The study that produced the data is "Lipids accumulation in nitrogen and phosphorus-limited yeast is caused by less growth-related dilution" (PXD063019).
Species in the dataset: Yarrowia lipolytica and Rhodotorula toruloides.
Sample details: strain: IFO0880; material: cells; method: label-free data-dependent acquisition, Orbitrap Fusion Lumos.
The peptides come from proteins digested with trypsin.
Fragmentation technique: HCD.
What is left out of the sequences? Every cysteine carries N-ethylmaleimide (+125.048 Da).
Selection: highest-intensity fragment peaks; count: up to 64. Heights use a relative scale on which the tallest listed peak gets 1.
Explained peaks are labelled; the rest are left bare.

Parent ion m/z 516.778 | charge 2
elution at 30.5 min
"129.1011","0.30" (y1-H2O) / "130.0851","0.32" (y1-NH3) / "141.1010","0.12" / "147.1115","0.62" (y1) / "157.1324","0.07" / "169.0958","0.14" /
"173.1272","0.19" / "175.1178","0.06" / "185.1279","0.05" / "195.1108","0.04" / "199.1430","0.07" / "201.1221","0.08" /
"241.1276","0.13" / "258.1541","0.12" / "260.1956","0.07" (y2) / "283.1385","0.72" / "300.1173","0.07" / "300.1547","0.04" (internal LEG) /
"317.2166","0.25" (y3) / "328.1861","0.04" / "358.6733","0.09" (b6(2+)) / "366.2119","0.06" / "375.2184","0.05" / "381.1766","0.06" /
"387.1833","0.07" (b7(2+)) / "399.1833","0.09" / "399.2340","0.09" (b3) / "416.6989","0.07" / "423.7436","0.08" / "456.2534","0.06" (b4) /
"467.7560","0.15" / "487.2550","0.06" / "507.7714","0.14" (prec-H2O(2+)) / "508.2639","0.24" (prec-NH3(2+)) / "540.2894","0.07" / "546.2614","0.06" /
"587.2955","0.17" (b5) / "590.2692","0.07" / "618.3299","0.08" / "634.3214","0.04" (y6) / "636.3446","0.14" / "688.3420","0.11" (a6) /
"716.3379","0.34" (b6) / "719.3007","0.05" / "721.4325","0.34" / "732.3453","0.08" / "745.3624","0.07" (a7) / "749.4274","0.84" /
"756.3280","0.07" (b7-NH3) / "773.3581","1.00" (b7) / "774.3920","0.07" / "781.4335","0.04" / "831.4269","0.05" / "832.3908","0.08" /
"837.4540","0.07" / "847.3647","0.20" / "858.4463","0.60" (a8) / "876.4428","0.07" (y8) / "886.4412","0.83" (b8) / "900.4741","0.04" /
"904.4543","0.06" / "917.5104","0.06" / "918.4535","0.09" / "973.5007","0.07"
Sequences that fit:
1. RLEGMEGIK	very strong, 99%
Modified residues: none | Elemental formula: C43H77N13O14S | Monoisotopic mass: 1031.5434 Da | Matched intensity: 52% | Bond coverage: 7 of 8 | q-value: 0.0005 | Order taken from the database: L2-E3